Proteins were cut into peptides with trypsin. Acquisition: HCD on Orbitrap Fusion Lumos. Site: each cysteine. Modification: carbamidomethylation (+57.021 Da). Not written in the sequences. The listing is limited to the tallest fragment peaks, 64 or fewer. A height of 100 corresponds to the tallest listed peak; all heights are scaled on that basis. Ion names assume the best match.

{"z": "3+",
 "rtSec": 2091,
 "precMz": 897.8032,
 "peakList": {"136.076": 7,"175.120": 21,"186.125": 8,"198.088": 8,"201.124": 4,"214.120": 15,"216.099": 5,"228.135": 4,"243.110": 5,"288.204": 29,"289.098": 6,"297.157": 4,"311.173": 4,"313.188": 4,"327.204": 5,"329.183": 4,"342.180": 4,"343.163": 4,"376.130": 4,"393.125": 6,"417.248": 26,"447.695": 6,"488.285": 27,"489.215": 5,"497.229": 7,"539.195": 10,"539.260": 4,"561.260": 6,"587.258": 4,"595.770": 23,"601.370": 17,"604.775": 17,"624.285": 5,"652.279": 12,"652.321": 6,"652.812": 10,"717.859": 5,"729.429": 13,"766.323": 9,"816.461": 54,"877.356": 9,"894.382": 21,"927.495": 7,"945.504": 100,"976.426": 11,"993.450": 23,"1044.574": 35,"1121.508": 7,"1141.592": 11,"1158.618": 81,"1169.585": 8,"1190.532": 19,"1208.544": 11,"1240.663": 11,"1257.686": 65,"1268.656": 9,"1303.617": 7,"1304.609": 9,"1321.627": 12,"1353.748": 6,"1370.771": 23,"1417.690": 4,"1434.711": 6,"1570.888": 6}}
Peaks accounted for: 175.120 y1, 288.204 y2, 417.248 y3, 488.285 y4, 601.370 y5, 729.429 y6, 816.461 y7, 945.504 y8, 1044.574 y9, 1158.618 y10, 1257.686 y11, 1370.771 y12, 1570.888 y14, 539.195 b4, 652.279 b5, 766.323 b6, 894.382 b7, 993.450 b8, 1121.508 b9, 1208.544 b10, 1321.627 b11, 1434.711 b12, 927.495 y8-H2O, 1141.592 y10-NH3, 1240.663 y11-NH3, 1353.748 y12-NH3, 393.125 b3-H2O, 877.356 b7-NH3, 976.426 b8-NH3, 1190.532 b10-H2O, 1303.617 b11-H2O, 1304.609 b11-NH3, 1417.690 b12-NH3, 624.285 a5, 186.125 internal-VN-CO, 198.088 internal-QS-H2O, 201.124 internal-SL, 214.120 internal-VN, 216.099 internal-QS, 228.135 internal-LN, 243.110 internal-NQ, 289.098 internal-CQ, 311.173 internal-QSL-H2O, 313.188 internal-VNV, 327.204 internal-IVN, 329.183 internal-QSL, 342.180 internal-NQV, 343.163 internal-NVE, 376.130 internal-SCQ, 489.215 internal-SCQL, 136.076 Imm-Y
Rank 1: YSCQLNQVQSLIVNVESQLAEIR
ID confidence: 0.99
Molecular formula: C115H191N33O39S; Error: +6.7 ppm; Matched intensity: 88%; Backbone bonds with an ion: 19 of 22; Residues the ladder does not order: Y1-Q4